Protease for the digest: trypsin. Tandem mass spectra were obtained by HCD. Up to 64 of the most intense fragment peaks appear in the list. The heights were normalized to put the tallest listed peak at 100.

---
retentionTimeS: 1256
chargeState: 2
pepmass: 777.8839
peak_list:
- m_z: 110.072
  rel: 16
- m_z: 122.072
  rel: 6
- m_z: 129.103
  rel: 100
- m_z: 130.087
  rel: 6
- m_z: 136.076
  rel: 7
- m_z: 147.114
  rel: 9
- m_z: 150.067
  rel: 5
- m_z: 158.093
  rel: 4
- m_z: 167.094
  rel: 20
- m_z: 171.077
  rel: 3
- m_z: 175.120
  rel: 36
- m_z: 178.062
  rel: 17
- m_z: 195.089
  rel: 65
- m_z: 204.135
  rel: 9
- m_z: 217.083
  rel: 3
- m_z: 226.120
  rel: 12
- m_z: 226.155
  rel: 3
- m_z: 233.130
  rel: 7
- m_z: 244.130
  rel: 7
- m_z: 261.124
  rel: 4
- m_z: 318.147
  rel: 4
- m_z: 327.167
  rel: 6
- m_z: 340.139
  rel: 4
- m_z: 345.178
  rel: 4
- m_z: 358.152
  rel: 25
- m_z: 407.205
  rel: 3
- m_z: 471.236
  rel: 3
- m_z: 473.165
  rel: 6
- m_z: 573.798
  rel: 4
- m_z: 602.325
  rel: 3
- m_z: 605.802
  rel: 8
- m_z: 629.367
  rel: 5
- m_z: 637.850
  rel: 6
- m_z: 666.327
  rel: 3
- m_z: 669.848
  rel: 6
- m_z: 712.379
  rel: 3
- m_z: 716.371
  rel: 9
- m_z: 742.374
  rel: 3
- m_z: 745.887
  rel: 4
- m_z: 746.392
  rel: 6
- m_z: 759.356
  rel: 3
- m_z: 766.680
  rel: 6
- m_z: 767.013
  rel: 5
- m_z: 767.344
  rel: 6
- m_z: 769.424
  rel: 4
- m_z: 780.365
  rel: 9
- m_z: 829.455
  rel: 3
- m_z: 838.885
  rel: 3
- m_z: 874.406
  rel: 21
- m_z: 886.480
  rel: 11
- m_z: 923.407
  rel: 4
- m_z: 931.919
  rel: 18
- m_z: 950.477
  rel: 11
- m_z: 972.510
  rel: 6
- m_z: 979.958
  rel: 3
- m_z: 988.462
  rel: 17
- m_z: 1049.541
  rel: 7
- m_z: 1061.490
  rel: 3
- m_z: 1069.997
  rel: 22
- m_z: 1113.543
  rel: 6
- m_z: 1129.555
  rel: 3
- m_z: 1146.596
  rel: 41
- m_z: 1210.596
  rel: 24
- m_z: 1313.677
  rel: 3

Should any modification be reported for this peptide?
Yes: oxidation on M11.

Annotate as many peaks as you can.
immonium Y 136.076
y1-NH3+ 158.093
y1+ 175.120
b2+ 217.083
b3-H2O+ 327.167
b3+ 345.178
y11-CH4SO++ 573.798
y6-CH4SO+ 602.325
y11++ 605.802
y12-CH4SO++ 637.850
y6+ 666.327
y12++ 669.848
y7-CH4SO+ 716.371
precursor-CH4SO++ 745.887
precursor-CH4SO++ isotope 746.392
y7+ 780.365
y8-CH4SO+ 829.455
y9-CH4SO+ 886.480
y9+ 950.477
y10-CH4SO+ 1049.541
y10+ 1113.543
y11-CH4SO+ 1146.596
y11+ 1210.596

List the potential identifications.
TDKPYGINGSM(ox)SLR, probability 0.99

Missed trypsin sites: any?
None present.

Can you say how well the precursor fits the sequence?
The deviation from the calculated m/z of 777.8827 is +1.6 ppm.